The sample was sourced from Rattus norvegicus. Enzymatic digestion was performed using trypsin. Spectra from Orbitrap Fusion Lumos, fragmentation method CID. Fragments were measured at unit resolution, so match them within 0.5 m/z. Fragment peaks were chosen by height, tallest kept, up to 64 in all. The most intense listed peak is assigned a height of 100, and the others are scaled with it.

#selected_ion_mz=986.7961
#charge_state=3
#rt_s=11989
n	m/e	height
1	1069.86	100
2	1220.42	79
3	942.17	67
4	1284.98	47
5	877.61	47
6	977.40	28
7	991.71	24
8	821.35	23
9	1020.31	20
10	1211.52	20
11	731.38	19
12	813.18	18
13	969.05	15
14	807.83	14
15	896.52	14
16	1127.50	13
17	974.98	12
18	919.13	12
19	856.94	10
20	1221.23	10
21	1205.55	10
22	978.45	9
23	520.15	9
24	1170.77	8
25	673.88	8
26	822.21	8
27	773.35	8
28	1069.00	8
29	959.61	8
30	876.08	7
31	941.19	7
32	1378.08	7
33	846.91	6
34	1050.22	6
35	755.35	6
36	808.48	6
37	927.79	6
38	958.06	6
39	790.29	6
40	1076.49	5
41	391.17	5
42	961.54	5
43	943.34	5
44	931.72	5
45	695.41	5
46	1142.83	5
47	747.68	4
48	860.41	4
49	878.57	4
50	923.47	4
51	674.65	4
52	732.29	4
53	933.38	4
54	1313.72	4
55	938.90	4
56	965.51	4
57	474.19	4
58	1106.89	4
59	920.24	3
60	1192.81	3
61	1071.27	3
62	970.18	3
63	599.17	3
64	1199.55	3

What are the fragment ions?
| m/z | ion |
|---|---|
| 391.17 | y4 |
| 474.19 | b2 |
| 520.15 | y5 |
| 673.88 | b8^2 |
| 731.38 | b9^2 |
| 813.18 | b10^2 |
| 821.35 | y8 |
| 822.21 | y8 isotope |
| 860.41 | b6 |
| 877.61 | b11^2 |
| 942.17 | b12^2 |
| 977.40 | y10 |
| 978.45 | y10 isotope |
| 991.71 | b13^2 |
| 1020.31 | b14^2 |
| 1050.22 | y17^2 |
| 1069.86 | b15^2 |
| 1076.49 | y11 |
| 1127.50 | b16^2 |
| 1170.77 | b17^2 |
| 1205.55 | y12 |
| 1211.52 | b18-18^2 or b18-17^2 |
| 1220.42 | b18^2 |
| 1284.98 | b19^2 |

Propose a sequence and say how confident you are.
(+229.16)-EDMAALEK(+229.16)DYEEVGVDSVEGEGE - confident, 99%

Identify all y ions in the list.
y4, y5, y8, y10, y11, y12 and y17.

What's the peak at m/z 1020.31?
m/z 1020.31, ion b14^2, the first 14 residues (EDMAALEKDYEEVG), charge 2+.

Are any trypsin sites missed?
1, namely after K8.

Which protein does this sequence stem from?
Tubulin alpha-1A chain (Tuba1a, P68370), residues 423 to 445; the same sequence is also encoded elsewhere (other genes: 1).